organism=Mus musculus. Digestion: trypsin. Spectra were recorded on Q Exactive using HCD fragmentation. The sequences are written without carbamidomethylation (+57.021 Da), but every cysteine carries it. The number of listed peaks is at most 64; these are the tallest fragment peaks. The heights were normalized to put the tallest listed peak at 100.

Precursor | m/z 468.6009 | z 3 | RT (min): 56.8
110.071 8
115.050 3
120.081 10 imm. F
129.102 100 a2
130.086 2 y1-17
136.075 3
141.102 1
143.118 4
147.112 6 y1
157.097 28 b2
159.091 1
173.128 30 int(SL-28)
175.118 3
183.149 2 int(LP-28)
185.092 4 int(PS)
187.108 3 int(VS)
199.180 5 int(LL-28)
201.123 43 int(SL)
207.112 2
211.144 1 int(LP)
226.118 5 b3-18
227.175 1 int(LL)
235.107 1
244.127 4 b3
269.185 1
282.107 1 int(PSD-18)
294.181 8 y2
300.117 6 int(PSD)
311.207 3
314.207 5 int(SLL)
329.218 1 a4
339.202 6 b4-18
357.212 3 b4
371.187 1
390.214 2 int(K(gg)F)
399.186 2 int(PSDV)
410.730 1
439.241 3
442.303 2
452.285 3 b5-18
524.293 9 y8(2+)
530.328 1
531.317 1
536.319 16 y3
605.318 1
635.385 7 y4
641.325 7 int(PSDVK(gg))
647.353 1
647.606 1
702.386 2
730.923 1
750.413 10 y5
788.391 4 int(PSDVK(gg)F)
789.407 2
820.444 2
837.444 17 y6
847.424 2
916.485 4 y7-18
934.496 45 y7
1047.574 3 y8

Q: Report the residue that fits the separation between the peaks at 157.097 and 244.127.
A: They sit 87.030 apart, and that matches serine (S) (residue mass 87.032).

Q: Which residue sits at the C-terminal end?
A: It is lysine (K).

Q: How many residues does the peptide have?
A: Its length is 12 residues.

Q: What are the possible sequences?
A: GVSLLPSDVK(gg)FK
Confidence in the match: 99%

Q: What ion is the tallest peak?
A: The signal at m/z 129.102 is annotated a2: the first 2 residues (GV), charge 1+, minus CO.

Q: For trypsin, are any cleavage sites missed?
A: No, none.

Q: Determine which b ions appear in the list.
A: b2, b3 and b4.

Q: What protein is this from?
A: Putative helicase MOV-10 (Mov10, P23249), residues 481 to 492.